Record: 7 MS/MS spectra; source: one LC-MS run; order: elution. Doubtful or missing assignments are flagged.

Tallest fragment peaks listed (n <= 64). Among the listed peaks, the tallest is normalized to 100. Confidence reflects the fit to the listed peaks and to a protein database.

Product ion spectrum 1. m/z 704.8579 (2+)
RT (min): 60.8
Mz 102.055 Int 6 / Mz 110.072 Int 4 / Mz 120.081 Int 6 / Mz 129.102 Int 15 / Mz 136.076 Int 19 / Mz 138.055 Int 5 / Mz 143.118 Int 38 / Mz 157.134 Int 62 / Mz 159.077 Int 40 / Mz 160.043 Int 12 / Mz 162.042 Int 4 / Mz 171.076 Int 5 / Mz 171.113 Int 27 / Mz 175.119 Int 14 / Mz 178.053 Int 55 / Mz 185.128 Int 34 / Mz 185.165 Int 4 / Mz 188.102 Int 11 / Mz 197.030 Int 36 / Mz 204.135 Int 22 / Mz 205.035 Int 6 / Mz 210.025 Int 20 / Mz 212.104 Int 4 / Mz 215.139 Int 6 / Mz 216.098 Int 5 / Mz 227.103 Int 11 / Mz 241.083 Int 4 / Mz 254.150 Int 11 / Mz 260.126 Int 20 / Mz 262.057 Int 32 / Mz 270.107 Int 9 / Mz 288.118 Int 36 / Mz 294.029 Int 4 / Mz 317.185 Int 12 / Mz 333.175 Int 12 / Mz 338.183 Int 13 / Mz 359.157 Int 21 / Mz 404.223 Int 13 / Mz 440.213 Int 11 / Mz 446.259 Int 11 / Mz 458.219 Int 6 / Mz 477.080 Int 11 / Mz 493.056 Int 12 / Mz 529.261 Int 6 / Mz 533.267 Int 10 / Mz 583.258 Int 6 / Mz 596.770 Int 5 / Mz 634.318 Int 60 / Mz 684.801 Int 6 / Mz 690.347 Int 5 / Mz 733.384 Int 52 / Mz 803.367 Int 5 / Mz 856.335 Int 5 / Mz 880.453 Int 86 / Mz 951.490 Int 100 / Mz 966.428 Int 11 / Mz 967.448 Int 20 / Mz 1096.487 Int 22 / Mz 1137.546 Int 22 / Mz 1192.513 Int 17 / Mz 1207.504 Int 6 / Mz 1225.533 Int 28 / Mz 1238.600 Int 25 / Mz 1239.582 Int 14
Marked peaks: y1 +R = 175.119; y4 +SAA = 404.223; y5 +E = 533.267; y6 +T = 634.318; y7 +V = 733.384; y8 +F = 880.453; y9 +A = 951.490; y10 +E[+57.0215] = 1137.546; y11 +T = 1238.600; b2 +AV = 171.113; b4 +TE[+57.0215] = 458.219; b5 +A = 529.261; b3-H2O = 254.150; b4-H2O = 440.213; a2 = 143.118; int. ESA-H2O = 270.107; int. ESA = 288.118; int. TE[+57.0215]A = 359.157; imm E = 102.055; imm F = 120.081
Possible sequences:
1) AVTE[+57.0215]AFVTESAAR | 90%

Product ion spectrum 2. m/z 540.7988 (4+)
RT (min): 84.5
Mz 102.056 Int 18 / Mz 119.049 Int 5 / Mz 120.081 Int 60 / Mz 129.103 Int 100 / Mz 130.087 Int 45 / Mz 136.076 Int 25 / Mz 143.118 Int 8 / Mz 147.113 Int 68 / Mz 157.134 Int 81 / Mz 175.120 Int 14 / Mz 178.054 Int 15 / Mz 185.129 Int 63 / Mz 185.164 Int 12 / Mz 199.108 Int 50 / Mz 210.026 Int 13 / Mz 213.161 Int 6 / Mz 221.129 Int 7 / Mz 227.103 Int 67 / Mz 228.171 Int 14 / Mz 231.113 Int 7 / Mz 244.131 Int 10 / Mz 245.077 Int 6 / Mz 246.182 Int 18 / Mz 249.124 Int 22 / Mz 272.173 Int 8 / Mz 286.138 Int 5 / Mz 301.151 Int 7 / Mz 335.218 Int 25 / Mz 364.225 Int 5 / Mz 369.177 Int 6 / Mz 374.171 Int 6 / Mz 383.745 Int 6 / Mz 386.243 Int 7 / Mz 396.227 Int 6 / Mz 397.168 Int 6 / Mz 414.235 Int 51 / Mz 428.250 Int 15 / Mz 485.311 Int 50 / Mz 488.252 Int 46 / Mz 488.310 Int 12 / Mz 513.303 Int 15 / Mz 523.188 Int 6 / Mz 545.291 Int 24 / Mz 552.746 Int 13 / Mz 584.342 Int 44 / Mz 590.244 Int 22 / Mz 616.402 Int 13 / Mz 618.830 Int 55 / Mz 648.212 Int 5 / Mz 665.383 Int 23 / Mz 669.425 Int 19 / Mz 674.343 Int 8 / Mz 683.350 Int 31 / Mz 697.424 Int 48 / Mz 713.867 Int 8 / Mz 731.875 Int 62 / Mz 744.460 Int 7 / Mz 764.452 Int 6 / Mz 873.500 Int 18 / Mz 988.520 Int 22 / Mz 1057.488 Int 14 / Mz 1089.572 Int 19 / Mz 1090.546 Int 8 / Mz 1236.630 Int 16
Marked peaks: y1 +K = 147.113; y2 +V = 246.182; y4 +EL = 488.310; y5 +K = 616.402; y6 +Q = 744.460; y7 +E = 873.500; y8 +D = 988.520; y9 +T = 1089.572; y9++ = 545.291; y10 +F = 1236.630; y10++ = 618.830; y11++ +E = 683.350; y12++ +P = 731.875; y12+++ = 488.252; b2 +AL = 185.129; b6 = 584.342; b7 +L = 697.424; y1-H2O = 129.103; y1-NH3 = 130.087; y2-H2O = 228.171; y6-NH3++ = 364.225; y7-H2O++ = 428.250; y11-H2O++ = 674.343; a2 = 157.134; a7 = 669.425; int. LV-CO = 185.164; int. PE-CO = 199.108; int. LV = 213.161; int. FT-CO = 221.129; int. PE = 227.103; int. FT-H2O = 231.113; int. KD = 244.131; int. DE = 245.077; int. FT = 249.124; int. DGL = 286.138; int. KDG = 301.151; int. PEF = 374.171; int. KDGL = 414.235; int. PEFTD = 590.244; imm E = 102.056; imm F = 120.081
Possible sequences:
1) ALVKDGLPEFTDEQKELVK selected as M+1 | 99%

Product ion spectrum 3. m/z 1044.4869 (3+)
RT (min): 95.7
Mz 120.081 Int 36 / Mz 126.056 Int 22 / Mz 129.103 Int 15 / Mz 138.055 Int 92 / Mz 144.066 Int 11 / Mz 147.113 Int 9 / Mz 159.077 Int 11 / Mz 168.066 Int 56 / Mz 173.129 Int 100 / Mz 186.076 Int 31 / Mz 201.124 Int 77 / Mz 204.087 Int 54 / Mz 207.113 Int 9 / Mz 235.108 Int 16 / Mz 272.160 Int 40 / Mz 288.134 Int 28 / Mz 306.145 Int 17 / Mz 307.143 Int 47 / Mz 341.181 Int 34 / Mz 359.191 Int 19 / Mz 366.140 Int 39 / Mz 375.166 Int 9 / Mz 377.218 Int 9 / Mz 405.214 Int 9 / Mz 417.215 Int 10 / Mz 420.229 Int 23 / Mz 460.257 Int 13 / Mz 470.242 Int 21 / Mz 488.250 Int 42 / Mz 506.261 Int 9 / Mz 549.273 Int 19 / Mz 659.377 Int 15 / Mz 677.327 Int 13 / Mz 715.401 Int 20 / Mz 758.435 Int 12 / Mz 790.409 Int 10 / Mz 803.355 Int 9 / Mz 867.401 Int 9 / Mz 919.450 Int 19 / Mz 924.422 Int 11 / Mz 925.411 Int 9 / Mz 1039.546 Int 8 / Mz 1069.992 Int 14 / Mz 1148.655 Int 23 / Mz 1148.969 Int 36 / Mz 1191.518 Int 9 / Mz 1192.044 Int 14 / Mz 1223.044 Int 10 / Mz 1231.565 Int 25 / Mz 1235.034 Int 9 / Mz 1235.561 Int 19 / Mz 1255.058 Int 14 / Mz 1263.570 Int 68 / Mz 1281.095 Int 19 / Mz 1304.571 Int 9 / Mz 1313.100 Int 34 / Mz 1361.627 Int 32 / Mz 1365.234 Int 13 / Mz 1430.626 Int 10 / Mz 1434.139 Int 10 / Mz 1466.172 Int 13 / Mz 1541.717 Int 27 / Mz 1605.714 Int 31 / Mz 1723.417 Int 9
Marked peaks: y1 +K = 147.113; y2 +C[+57.0215] = 307.143; y3 +L = 420.229; y4 +E = 549.273; y5 +Q = 677.327; y6 +L = 790.409; y7 +E = 919.450; y11 = 1361.627; y13 +PM[+15.9949] = 1605.714; y13++ = 803.355; y14++ +K = 867.401; y15++ +N = 924.422; y17++ +YQ = 1069.992; y19++ +NE = 1191.518; y20++ +S = 1235.034; y21++ +G = 1263.570; y22++ +V = 1313.100; b2 +SI = 201.124; b3 +A = 272.160; b4 +S = 359.191; b5 +F = 506.261; y1-H2O = 129.103; y13-CH4SO = 1541.717; y21-CH4SO++ = 1231.565; y21-NH3++ = 1255.058; y22-CH4SO++ = 1281.095; y22-NH3++ = 1304.571; b4-H2O = 341.181; b5-H2O = 488.250; b17-NH3++ = 925.411; a2 = 173.129; int. AS = 159.077; int. SF-CO = 207.113; int. SF = 235.108; int. ASF-H2O = 288.134; int. ASF = 306.145; int. ASFV = 405.214; int. KPM[+15.9949]P = 470.242; imm F = 120.081
Possible sequences:
1) SIASFVGSNEYQNKPM[+15.9949]PTEDELQELC[+57.0215]K selected as M+1 | 75%
2) SIASFVGSNEYQNKP[+15.9949]MPTEDELQELC[+57.0215]K selected as M+1 | 20%
Positional isomers that this scan does not fully resolve.

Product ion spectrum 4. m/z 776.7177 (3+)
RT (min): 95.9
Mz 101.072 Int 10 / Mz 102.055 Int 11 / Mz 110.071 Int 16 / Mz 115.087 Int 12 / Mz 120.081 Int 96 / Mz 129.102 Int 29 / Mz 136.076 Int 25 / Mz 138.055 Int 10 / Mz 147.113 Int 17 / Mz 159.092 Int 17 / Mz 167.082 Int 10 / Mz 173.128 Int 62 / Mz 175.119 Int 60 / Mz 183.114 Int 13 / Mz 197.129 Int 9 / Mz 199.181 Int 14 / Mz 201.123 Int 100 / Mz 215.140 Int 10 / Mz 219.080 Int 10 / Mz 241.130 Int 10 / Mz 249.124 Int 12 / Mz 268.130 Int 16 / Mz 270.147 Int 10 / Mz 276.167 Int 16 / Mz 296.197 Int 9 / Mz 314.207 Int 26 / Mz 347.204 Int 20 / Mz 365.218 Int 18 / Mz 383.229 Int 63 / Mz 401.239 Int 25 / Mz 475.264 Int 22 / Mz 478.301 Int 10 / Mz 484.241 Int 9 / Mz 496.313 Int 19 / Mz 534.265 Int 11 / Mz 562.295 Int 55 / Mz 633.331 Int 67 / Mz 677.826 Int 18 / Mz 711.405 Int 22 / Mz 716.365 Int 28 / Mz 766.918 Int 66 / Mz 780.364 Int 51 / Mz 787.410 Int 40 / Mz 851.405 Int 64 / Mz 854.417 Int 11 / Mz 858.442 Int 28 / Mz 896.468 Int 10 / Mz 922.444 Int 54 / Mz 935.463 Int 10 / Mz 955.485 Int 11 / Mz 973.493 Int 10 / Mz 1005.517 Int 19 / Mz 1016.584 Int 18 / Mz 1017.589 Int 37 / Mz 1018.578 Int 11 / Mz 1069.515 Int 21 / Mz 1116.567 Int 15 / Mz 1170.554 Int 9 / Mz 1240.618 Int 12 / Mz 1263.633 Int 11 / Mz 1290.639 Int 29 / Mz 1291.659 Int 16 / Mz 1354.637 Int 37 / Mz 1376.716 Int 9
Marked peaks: y1 +R = 175.119; y2 +T = 276.167; y3 +A = 347.204; y4 +Q = 475.264; y5 +S = 562.295; y6 +A = 633.331; y7 +M[+15.9949] = 780.364; y8 +A = 851.405; y9 +A = 922.444; y10 +F = 1069.515; y11 +T = 1170.554; y13 +PS = 1354.637; y13++ = 677.826; b2 +SL = 201.123; b3 +L = 314.207; b4 +S = 401.239; b11 = 973.493; y7-CH4SO = 716.365; y8-CH4SO = 787.410; y9-CH4SO = 858.442; y10-CH4SO = 1005.517; y13-CH4SO = 1290.639; b2-H2O = 183.114; b3-H2O = 296.197; b4-H2O = 383.229; b5-H2O = 496.313; b11-H2O = 955.485; b14-H2O = 1240.618; a2 = 173.128; int. AM[+15.9949] = 219.080; int. TF = 249.124; imm Q = 101.072; imm F = 120.081
Possible sequences:
1) SLLSIGGGNSSPSTFAAM[+15.9949]ASQATR selected as M+1 | 99%

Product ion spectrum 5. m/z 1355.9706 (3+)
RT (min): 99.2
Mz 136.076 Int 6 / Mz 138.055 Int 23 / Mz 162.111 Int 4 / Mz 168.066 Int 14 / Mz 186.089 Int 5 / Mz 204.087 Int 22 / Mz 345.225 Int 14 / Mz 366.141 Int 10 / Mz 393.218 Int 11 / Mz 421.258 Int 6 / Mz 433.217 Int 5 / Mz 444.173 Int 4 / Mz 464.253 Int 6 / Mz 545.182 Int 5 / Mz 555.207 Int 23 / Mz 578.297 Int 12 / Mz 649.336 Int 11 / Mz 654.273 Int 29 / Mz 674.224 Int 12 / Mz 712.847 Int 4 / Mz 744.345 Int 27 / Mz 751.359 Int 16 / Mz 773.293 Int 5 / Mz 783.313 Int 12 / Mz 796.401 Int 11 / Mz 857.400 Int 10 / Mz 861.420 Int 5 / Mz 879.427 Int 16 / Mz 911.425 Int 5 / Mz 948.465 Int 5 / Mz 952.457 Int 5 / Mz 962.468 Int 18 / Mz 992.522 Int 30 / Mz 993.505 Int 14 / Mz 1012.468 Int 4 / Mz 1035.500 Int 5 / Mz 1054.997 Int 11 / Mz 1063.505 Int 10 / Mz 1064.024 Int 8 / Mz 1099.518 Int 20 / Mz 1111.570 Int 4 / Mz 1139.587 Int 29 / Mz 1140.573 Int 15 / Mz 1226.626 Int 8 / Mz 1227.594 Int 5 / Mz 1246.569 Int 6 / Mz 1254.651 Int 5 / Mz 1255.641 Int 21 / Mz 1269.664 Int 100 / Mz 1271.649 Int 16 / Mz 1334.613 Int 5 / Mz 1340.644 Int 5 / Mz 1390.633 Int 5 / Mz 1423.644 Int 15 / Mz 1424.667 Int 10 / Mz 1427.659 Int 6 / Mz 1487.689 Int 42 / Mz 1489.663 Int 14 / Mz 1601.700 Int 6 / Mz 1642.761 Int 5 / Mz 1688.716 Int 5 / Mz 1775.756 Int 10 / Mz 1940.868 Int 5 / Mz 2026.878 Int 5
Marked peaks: y3 +M[+15.9949]VK = 393.218; y4 +A = 464.253; y5 +N = 578.297; y6 +A = 649.336; y7 +F = 796.401; y8 +D = 911.425; y9 +T = 1012.468; y10 +S = 1099.518; y11 +F = 1246.569; y13 +GS = 1390.633; y14 +P = 1487.689; y14++ = 744.345; y15 +N = 1601.700; y17 +SS = 1775.756; b4 = 421.258; b7 +SDQ = 751.359; b8 +Q = 879.427; b9 +L = 992.522; b10 +F = 1139.587; b11 +S = 1226.626; b13 +GG = 1340.644; b16 +STN = 1642.761; b17++ +A = 857.400; b21++ = 1063.505; b8-H2O = 861.420; b19-NH3++ = 962.468; b21-NH3++ = 1054.997; int. NA = 186.089; imm Y = 136.076
Possible sequences:
1) GLLHSDQQLFSGGSTNAQVNAYSSNPGSFSTDFANAM[+15.9949]VK selected as M+2 | 95%

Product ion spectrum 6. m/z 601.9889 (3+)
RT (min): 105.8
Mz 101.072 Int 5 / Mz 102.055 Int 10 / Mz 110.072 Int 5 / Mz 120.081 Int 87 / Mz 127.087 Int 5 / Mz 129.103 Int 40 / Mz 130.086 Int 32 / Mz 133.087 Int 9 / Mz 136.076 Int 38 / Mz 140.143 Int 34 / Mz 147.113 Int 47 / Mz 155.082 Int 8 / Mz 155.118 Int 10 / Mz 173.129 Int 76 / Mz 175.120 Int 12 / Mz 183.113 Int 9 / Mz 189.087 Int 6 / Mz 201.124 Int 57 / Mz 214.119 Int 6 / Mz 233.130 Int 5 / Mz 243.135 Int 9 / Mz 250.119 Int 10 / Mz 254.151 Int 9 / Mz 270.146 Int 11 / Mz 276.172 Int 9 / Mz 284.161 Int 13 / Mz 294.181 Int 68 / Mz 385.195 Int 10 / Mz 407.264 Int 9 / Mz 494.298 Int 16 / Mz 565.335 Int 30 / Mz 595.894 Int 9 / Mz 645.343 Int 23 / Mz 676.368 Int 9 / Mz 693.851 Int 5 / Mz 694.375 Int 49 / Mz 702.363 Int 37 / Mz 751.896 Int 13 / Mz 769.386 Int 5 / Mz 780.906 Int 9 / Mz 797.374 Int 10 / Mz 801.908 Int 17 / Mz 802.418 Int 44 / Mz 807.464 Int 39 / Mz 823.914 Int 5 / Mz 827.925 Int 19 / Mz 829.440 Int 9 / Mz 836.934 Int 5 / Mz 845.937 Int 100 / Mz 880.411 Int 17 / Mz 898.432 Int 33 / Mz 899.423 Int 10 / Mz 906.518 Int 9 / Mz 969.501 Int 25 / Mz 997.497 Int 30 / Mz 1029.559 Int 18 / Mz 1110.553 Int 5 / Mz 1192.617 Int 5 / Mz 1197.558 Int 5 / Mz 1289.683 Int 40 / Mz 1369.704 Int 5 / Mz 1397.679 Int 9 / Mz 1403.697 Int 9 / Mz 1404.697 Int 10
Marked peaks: nothing assigned
Possible sequences: unknown

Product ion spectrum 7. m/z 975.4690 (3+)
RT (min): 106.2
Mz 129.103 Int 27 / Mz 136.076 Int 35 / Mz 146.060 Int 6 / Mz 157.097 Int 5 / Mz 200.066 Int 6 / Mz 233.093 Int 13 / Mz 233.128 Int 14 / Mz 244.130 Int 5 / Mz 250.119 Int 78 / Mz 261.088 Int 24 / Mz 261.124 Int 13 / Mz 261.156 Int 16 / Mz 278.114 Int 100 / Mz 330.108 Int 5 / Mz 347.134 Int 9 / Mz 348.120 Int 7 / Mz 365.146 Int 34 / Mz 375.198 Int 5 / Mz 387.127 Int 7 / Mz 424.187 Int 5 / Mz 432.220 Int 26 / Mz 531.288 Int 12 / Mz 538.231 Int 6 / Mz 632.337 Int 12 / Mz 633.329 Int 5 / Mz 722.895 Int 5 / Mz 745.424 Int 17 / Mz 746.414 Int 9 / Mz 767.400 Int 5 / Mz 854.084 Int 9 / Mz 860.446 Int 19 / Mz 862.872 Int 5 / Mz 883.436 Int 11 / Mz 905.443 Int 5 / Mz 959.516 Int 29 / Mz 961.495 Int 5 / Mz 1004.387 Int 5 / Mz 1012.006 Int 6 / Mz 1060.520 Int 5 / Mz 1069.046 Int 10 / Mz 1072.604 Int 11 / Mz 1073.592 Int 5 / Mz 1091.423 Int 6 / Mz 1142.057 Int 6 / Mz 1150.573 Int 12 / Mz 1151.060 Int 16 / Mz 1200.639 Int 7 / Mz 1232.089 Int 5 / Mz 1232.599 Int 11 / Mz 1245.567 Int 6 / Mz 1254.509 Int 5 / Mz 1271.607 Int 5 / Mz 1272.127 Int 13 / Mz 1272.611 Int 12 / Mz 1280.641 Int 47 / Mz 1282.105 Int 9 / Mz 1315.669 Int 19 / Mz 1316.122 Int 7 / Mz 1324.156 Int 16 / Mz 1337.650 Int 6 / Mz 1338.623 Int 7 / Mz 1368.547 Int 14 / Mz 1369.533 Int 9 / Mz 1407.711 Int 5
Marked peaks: y2 +NK = 261.156; y3 +N = 375.198; y4 +G = 432.220; y5 +V = 531.288; y6 +T = 632.337; y7 +L = 745.424; y8 +D = 860.446; y9 +V = 959.516; y10 +I = 1072.604; y12 +DQ = 1315.669; y17++ = 961.495; y18++ +T = 1012.006; y19++ +N = 1069.046; y20++ +Y = 1150.573; y21++ +Y = 1232.089; y22++ +P = 1280.641; y22+++ = 854.084; y23++ +S = 1324.156; b2 +NY = 278.114; b3 +S = 365.146; b11 = 1368.547; b14++ +LKD = 862.872; y1-H2O = 129.103; y2-NH3 = 244.130; y19-NH3++ = 1060.520; y20-NH3++ = 1142.057; y22-H2O++ = 1271.607; y22-NH3++ = 1272.127; b2-NH3 = 261.088; b3-H2O = 347.134; b3-NH3 = 348.120; a2 = 250.119; int. VG = 157.097; int. PY-CO = 233.128; int. PY = 261.124; int. PYY = 424.187; int. PYYN = 538.231; imm Y = 136.076; y21++ iso1 = 1232.599
Possible sequences:
1) NYSPYYNTIDDLKDQIVDLTVGNNK plus a sodium ion in place of a proton (+21.982 Da), site not determined | 90%

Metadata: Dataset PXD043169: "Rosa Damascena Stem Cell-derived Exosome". Origin (species): Rosa x damascena. Proteomic profiling of exosomes derived from Rosa damascena stem cells. Exosome proteins were separated by SDS-PAGE and the gel was cut into molecular-weight fractions that were digested and analysed by LC-MS/MS. Sample conditions: material: stem cell-derived exosome; extract: SDS-PAGE in-gel tryptic digest. Digestion enzyme: trypsin. The measurements were made on Q Exactive.